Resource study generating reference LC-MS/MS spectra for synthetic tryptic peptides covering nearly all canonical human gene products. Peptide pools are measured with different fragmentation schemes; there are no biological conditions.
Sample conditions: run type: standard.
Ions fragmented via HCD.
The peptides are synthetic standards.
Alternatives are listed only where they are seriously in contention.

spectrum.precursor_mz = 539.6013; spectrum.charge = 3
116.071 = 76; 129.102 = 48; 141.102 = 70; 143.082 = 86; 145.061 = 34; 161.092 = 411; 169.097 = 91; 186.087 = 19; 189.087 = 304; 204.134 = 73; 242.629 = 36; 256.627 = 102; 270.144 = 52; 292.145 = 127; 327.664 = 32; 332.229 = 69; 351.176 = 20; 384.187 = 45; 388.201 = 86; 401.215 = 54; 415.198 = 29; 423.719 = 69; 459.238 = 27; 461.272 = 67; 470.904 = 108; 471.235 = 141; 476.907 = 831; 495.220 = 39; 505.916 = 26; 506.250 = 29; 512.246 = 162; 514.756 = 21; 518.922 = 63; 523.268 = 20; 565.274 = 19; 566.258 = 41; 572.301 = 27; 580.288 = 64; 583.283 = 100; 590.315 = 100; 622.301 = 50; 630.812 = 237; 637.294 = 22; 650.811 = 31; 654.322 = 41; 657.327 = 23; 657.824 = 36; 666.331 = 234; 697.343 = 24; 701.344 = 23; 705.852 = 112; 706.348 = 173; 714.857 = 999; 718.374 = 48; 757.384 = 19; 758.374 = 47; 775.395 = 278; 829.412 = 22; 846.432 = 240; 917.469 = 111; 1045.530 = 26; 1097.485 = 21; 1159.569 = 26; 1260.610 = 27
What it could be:
* TSPATNQAAGQEEKGK (prob. 99%)
Monoisotopic mass: 1615.7802 Da
Bond coverage: 14 of 15
Neutral mass: 1615.782 Da
Residues whose order the peaks leave open: G15-K16
Peak assignments: {"129.10": "y1-18", "141.10": "internal PA-28", "143.08": "internal AA", "161.09": "a2", "169.10": "internal PA", "186.09": "internal GQ", "189.09": "b2", "204.13": "y2", "270.14": "internal PAT", "332.23": "y3", "351.18": "y6-17^2", "384.19": "internal PATN", "388.20": "y7^2", "423.72": "y8^2", "459.24": "y9^2", "461.27": "y4", "476.91": "y14^3", "505.92": "y15^3", "506.25": "y15^3+i", "512.25": "internal PATNQ", "514.76": "y10-17^2", "523.27": "y10^2", "572.30": "y5-18", "580.29": "y11^2", "583.28": "internal PATNQA", "590.32": "y5", "622.30": "y12-17^2", "630.81": "y12^2", "657.33": "y13-18^2", "657.82": "y13-17^2", "666.33": "y13^2", "701.34": "y6-17", "705.85": "y14-18^2", "706.35": "y14-17^2", "714.86": "y14^2", "718.37": "y6", "757.38": "y7-18", "758.37": "y15^2", "775.40": "y7", "829.41": "y8-17", "846.43": "y8", "917.47": "y9", "1045.53": "y10", "1159.57": "y11", "1260.61": "y12"}